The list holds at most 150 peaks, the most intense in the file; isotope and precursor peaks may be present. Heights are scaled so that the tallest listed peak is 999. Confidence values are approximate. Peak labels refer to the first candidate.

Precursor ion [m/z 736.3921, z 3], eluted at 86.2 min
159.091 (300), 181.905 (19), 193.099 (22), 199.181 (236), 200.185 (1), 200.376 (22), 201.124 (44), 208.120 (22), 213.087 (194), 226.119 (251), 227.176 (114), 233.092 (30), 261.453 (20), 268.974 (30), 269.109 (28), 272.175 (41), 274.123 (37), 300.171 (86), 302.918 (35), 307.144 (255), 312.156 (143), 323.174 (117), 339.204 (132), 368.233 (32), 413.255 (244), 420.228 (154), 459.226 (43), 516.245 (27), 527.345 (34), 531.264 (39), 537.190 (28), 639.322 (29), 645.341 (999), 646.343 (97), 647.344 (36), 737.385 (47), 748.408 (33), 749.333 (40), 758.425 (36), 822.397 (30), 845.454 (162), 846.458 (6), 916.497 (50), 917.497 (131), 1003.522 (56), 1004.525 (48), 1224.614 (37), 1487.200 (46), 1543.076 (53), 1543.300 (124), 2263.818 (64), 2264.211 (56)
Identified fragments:
y2 +C(+57.02)K	307.144
y3 +I	420.228
y5 +PQ	645.341
y5++	323.174
y6 +L	758.425
y7 +S	845.454
y8 +A	916.497
y9 +S	1003.522
b2 +IL	227.176
b3 +W	413.255
y4-NH3	531.264
a2	199.181
int. SL	201.124
int. PD	213.087
int. PQ	226.119
int. LW-CO	272.175
int. IC(+57.02)	274.123
int. LW	300.171
int. PDV	312.156
int. LPQ	339.204
int. PDVF	459.226
int. PDVFG	516.245
imm(W)	159.091
a2 iso1	200.185
y5 iso1	646.343
y5 iso2	647.344
y7 iso1	846.458
y9 iso1	1004.525
Candidate: ILWLPDVFGYSASLPQIC(+57.02)K
Match probability: 99%
PTMs: carbamidomethylation on C18; Calculated mass: 2206.1496 Da; Error: +2.2 ppm; Bond coverage: 9 of 18; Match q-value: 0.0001; Stretches of unproven order: L4-Y10, P15-Q16, C18-K19

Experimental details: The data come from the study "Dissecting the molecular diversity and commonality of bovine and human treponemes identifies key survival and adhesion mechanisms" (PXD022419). Sample details: organism: Treponema phagedenis; material: cell pellet. The proteins had been digested by trypsin. Instrument of acquisition: Q Exactive.